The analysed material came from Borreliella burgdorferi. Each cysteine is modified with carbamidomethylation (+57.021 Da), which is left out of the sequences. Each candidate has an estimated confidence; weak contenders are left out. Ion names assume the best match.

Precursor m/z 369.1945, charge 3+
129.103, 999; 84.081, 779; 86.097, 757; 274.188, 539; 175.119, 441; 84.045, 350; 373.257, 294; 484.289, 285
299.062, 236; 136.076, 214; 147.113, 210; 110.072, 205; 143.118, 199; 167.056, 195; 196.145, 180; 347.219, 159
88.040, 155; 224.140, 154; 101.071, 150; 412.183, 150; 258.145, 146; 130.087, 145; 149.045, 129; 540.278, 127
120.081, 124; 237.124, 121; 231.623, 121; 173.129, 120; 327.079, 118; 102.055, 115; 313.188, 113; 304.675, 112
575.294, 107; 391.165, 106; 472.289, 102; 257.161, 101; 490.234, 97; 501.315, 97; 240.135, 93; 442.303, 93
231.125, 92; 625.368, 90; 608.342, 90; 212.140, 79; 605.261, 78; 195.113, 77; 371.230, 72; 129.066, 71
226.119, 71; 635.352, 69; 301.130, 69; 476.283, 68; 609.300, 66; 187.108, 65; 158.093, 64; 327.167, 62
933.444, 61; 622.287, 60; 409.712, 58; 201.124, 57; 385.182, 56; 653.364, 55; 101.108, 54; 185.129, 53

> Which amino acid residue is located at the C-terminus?
Residue: arginine (R).

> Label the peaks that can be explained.
| m/z | ion |
|---|---|
| 175.119 | y1+ |
| 274.188 | y2+ |
| 373.257 | y3+ |
| 501.315 | y4+ |
| 391.165 | b3+ |
| 490.234 | b4+ |
| 605.261 | b5+ |
| 158.093 | y1-NH3+ |
| 257.161 | y2-NH3+ |
| 484.289 | y4-NH3+ |
| 212.140 | b2-CH4SO+ |
| 327.167 | b3-CH4SO+ |
| 101.108 | a1+ |
| 84.045 | imm. Q-NH3 |
| 84.081 | imm. K-NH3 |
| 88.040 | imm. D |
| 101.071 | imm. Q |

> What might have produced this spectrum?
KM[Oxidation]DVDQVVR
Conf.: firm

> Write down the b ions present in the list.
b3, b4 and b5.